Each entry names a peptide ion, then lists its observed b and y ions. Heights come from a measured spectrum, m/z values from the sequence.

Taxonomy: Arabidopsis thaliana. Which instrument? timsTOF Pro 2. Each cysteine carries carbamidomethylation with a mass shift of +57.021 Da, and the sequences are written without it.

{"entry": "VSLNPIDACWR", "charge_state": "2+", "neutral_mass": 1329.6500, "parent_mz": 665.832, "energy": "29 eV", "mzs": [414.235, 592.266, 707.293, 739.398, 820.377, 917.430, 1031.473, 1144.557], "intensities": [742, 656, 500, 461, 1000, 664, 898, 719], "ann": ["b4", "y4", "y5", "b7", "y6", "y7", "y8", "y9"]}

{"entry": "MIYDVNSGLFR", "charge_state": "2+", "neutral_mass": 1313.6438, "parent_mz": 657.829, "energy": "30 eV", "mzs": [245.132, 492.293, 523.222, 579.325, 693.368, 792.436, 907.463, 1070.526], "intensities": [1000, 243, 691, 487, 658, 322, 243, 434], "ann": ["b2", "y4", "b4", "y5", "y6", "y7", "y8", "y9"]}

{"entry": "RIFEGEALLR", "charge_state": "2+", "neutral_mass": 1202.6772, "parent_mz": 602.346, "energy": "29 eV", "mzs": [603.325, 658.388, 732.367, 803.405, 934.499, 1029.573, 1047.583], "intensities": [1000, 424, 291, 475, 525, 418, 386], "ann": ["b5", "y6", "b6", "b7", "y8", "b9", "y9"]}

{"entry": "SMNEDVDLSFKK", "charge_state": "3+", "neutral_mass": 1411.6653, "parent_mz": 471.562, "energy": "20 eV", "mzs": [540.782, 597.804, 663.324, 737.419, 836.488, 951.515, 1080.557], "intensities": [897, 1000, 543, 348, 337, 293, 386], "ann": ["y9 2+", "y10 2+", "y11 2+", "y6", "y7", "y8", "y9"]}

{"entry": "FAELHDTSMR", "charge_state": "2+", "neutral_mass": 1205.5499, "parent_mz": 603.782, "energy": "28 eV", "mzs": [461.239, 494.239, 609.266, 746.325, 859.409, 988.452, 1032.446, 1059.489], "intensities": [145, 411, 251, 1000, 348, 575, 493, 280], "ann": ["b4", "y4", "y5", "y6", "y7", "y8", "b9", "y9"]}

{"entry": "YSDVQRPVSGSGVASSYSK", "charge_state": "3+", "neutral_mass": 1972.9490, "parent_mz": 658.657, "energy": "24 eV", "mzs": [234.145, 366.130, 397.208, 423.709, 465.198, 545.270, 571.272, 617.297, 642.309, 691.357, 702.349, 741.378, 749.358, 755.386, 798.399, 804.921, 862.434, 885.431, 905.950, 942.453, 945.479], "intensities": [575, 497, 601, 938, 482, 461, 617, 673, 653, 668, 793, 425, 342, 1000, 52, 502, 399, 394, 518, 518, 497], "ann": ["y2", "b3", "y3", "b7 2+", "b4", "b10 2+", "y5", "b12 2+", "y6", "y14 2+", "b14 2+", "y7", "b6", "y15 2+", "y8", "y16 2+", "y17 2+", "y9", "y18 2+", "y10", "b8"]}